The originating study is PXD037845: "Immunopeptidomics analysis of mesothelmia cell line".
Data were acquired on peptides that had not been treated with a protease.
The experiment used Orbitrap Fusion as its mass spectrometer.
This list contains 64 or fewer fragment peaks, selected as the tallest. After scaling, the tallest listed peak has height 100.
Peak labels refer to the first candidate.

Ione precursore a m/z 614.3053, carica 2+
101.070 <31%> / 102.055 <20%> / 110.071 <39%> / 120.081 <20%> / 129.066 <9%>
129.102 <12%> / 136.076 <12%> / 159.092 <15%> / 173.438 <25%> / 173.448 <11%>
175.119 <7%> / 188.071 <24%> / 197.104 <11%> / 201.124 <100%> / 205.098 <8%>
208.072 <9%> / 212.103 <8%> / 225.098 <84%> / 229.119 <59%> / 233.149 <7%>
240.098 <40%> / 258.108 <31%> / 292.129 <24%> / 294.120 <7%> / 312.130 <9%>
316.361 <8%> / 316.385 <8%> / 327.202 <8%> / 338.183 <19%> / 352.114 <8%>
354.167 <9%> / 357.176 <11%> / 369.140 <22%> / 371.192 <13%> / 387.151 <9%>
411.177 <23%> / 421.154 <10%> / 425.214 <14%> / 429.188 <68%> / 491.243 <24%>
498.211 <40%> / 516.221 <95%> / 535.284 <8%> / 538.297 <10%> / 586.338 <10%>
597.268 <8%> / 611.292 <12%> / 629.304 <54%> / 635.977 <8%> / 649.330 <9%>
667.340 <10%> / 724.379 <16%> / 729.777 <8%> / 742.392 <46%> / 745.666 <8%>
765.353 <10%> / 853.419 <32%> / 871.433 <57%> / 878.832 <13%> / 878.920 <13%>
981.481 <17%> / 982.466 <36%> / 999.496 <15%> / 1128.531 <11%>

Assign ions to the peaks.
mz,ion
205.098,y(1)
292.129,y(2)
429.188,y(3)
516.221,y(4)
629.304,y(5)
742.392,y(6)
871.433,y(7)
999.496,y(8)
1128.531,y(9)
229.119,b(2)
357.176,b(3)
411.177,y(3)-H2O
498.211,y(4)-H2O
611.292,y(5)-H2O
724.379,y(6)-H2O
853.419,y(7)-H2O
981.481,y(8)-H2O
982.466,y(8)-NH3
491.243,y(8)-H2O^2
201.124,a(2)
197.104,internal SH-CO
225.098,internal SH
240.098,internal EQ-H2O
258.108,internal EQ
294.120,internal SHS-H2O
312.130,internal SHS
338.183,internal LSH
369.140,internal EQE-H2O
371.192,internal QEL
387.151,internal EQE
425.214,internal LSHS
101.070,imm Q
102.055,imm E
110.071,imm H
159.092,imm W

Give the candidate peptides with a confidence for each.
1. VEQELLSHSW, 99%

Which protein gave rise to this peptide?
Inactive tyrosine-protein kinase PRAG1 (PRAG1, Q86YV5), residues 645 to 654.

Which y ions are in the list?
y1, y2, y3, y4, y5, y6, y7, y8 and y9.

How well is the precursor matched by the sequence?
Error +2.4 ppm vs. calculated m/z 614.3039.